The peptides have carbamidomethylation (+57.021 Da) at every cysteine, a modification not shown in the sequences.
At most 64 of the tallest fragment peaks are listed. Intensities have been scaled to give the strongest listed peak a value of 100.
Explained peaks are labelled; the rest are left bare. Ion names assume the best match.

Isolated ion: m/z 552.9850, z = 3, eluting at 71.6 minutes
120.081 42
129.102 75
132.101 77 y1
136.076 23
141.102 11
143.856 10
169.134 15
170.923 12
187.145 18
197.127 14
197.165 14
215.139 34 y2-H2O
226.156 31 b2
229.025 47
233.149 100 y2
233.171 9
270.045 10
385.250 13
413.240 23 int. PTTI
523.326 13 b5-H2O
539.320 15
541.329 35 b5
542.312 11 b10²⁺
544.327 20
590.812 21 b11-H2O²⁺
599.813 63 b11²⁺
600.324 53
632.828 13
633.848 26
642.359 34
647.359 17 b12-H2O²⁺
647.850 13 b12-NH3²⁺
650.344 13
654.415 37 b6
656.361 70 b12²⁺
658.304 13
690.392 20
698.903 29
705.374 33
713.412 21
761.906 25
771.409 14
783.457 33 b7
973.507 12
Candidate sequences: {"KPTTIIEKN[Deamidated]GDILTL": 0.95}
Formula: C74H129N17O25 | Calculated monoisotopic mass: 1655.9346 Da | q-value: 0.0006 | Protein match: Fatty acid-binding protein, heart (FABP3, P05413) | Position in protein: 38-52

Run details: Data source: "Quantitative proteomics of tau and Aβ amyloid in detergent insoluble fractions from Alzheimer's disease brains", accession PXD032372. Species: Homo sapiens. Sample conditions: material: frontal cortex; clinical group: Alzheimer's disease. Protein cleavage by Lys-N. Run on Orbitrap Eclipse, fragmented with HCD.